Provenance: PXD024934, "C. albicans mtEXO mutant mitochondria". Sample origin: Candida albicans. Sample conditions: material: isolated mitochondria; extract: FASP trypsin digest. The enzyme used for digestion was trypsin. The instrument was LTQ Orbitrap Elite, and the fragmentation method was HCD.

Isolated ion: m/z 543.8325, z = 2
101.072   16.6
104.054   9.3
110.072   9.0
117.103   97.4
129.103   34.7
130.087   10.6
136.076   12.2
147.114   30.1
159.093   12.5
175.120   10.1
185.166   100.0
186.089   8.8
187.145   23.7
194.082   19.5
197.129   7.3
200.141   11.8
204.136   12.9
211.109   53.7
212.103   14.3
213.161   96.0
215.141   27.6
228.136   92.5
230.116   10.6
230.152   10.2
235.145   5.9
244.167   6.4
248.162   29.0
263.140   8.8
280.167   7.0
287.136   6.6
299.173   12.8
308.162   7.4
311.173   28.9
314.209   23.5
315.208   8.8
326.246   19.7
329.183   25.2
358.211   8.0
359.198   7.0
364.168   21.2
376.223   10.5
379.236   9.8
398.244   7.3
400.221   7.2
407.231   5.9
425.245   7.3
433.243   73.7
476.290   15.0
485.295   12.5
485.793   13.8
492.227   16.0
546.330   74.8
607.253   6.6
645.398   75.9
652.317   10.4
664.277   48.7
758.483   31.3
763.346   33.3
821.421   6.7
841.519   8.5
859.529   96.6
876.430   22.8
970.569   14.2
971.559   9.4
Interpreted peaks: 101.072 (Imm-Q), 129.103 (y1-H2O), 130.087 (y1-NH3), 147.114 (y1), 185.166 (internal-IV-CO), 186.089 (internal-GQ), 187.145 (internal-TI-CO), 197.129 (internal-TI-H2O), 200.141 (a2), 211.109 (b2-NH3), 212.103 (internal-QT-H2O), 213.161 (internal-IV), 215.141 (internal-TI), 228.136 (b2), 230.116 (internal-QT), 230.152 (y2-H2O), 248.162 (y2), 287.136 (internal-GQT), 299.173 (internal-LGQ), 311.173 (b3-H2O), 314.209 (internal-TIV), 326.246 (internal-IVL), 329.183 (b3), 358.211 (y3-H2O), 359.198 (y3-NH3), 376.223 (y3), 398.244 (internal-VLGQ), 400.221 (internal-LGQT), 425.245 (b4-NH3), 433.243 (y4), 485.295 (y9-H2O 2+), 485.793 (y9-H2O 2+ M+1), 546.330 (y5), 645.398 (y6), 758.483 (y7), 841.519 (y8-H2O), 859.529 (y8), 970.569 (y9-NH3)
Top candidate: VQTIVLGQTK, high
PTMs: none
Monoisotopic mass: 1085.6445 Da
Cleavages seen: 8 of 9
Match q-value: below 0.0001
Residues whose order the peaks leave open: V1-Q2